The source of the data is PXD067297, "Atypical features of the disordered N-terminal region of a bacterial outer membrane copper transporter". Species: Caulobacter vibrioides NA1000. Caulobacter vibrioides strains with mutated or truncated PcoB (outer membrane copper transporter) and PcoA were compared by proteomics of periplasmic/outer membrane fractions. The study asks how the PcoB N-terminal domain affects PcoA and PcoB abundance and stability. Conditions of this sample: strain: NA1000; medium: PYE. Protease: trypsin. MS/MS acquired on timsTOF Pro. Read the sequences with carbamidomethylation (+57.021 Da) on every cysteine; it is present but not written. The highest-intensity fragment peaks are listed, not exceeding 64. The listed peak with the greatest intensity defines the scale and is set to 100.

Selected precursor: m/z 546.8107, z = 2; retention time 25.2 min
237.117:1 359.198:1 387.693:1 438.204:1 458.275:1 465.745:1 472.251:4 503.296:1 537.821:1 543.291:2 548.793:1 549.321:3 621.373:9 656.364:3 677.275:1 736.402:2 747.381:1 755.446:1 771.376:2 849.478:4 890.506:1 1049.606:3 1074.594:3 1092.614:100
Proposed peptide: SRLDAIVYR
Estimated confidence: 99%
Theoretical neutral mass: 1091.6087 Da | Error: -1.7 ppm | Intensity explained: 84% | Bonds covered: 7 of 8 | Taxon: Caulobacter vibrioides | Neutral mass: 1091.607 Da | Cleavage: one end was not made by the enzyme
Labelled peaks: {"b4": 472.251, "y8^2+": 503.296, "b5": 543.291, "y5": 621.373, "b6": 656.364, "y6": 736.402, "b7": 755.446, "y7": 849.478, "p": 1092.614}